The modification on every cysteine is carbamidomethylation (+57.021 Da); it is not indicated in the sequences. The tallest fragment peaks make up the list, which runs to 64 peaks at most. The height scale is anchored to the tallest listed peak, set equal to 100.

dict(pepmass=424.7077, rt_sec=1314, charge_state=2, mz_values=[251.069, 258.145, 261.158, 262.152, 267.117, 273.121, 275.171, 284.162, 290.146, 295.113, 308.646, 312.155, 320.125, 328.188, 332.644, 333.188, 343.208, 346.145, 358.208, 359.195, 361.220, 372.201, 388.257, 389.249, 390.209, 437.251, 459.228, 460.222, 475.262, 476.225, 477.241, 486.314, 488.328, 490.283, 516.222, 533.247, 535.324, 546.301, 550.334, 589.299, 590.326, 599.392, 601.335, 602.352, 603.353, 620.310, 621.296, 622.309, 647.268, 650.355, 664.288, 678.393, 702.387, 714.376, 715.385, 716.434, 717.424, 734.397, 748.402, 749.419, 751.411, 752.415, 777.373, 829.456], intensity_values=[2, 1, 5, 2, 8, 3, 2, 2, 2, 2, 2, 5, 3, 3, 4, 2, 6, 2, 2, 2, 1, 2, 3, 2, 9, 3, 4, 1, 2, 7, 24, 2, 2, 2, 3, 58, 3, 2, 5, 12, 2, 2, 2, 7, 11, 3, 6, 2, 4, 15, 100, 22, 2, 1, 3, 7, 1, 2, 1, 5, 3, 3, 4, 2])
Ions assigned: 290.146 y2, 476.225 y3, 533.247 y4, 664.288 y5, 332.644 y5²⁺, 777.373 y6, 273.121 y2-NH3, 516.222 y4-NH3
Putative peptide: ALMGWDR
ID confidence: 0.99
PTMs: none
Elemental formula: C37H57N11O10S
Calculated monoisotopic mass: 847.4011 Da
Precursor error: -0.2 ppm
Matched intensity: 43%
Protein match: LarA-like N-terminal domain-containing protein (MXAN_1529, Q1DC42)
Neutral mass: 847.401 Da
Order not shown by the fragments: D6-R7

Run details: The sample under study is from Myxococcus xanthus DK 1622. Peptides were generated by digestion with trypsin. Instrument: Orbitrap Exploris 480, HCD.